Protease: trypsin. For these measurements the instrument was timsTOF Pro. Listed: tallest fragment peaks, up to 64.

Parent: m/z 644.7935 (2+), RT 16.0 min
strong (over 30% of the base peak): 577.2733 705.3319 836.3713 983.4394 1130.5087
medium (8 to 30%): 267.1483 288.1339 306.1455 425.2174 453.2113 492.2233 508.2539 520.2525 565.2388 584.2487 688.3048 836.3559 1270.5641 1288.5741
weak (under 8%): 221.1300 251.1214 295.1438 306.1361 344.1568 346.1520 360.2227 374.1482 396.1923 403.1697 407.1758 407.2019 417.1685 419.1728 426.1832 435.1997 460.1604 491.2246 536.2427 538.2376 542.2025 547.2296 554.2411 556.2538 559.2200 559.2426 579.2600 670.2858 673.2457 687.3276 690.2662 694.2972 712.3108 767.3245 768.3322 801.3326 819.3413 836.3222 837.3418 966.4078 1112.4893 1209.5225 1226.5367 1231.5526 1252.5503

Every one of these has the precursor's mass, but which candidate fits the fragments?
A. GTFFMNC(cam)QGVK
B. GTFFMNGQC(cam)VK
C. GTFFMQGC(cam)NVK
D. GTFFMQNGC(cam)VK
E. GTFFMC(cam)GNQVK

C

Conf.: 99%
Labelled peaks:
267.15	internal FF-CO
288.13	b3-H2O
295.14	internal FF
306.15	b3
360.22	y3
374.15	internal C(cam)NV
396.19	internal TFF
407.18	internal FMQ
425.22	a4
426.18	internal FFM
435.20	b4-H2O
453.21	b4
460.16	internal QGC(cam)N
492.22	y8++
520.25	y4
554.24	internal FFMQ
556.25	a5
577.27	y5
584.25	b5
688.30	y6-NH3
694.30	b6-H2O
705.33	y6
712.31	b6
819.34	y7-NH3
836.37	y7
966.41	y8-NH3
983.44	y8
1130.51	y9
1231.55	y10
1288.57	parent